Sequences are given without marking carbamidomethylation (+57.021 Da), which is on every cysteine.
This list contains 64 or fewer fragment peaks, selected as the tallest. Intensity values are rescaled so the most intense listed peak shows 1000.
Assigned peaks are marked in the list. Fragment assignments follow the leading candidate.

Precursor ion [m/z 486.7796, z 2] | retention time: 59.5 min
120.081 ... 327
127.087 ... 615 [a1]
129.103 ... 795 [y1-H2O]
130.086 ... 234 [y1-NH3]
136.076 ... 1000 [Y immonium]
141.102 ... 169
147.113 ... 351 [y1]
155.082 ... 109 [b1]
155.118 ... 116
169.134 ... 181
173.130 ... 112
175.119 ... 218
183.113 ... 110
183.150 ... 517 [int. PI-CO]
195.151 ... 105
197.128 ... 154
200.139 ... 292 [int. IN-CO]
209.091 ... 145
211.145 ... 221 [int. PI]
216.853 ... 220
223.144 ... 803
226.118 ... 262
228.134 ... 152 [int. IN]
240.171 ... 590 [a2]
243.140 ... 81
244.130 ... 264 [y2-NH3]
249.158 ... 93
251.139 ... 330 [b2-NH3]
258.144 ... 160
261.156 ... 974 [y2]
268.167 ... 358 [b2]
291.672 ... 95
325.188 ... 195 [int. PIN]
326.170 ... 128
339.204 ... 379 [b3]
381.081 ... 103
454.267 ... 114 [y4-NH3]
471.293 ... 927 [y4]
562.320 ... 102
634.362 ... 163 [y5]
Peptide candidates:
  (+26.02)-QLAYPINK (strong)
Mods: an acetaldehyde adduct on the N-terminus | Theoretical neutral mass: 971.5440 Da | Bond coverage: 6 of 7 | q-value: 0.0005

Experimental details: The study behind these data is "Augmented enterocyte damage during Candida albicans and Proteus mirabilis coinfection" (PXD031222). Species in the dataset: Candida albicans and Proteus mirabilis HI4320. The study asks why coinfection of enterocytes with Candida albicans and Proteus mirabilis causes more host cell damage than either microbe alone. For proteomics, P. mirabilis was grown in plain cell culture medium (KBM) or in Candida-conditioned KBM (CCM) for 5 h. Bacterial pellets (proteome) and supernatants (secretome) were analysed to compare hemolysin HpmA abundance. Recorded for this sample: strain: HI4320; medium: KBM cell culture medium; treatment: none (unconditioned medium); time: 5 h. Proteins were digested with trypsin. Acquisition instrument: Q Exactive HF.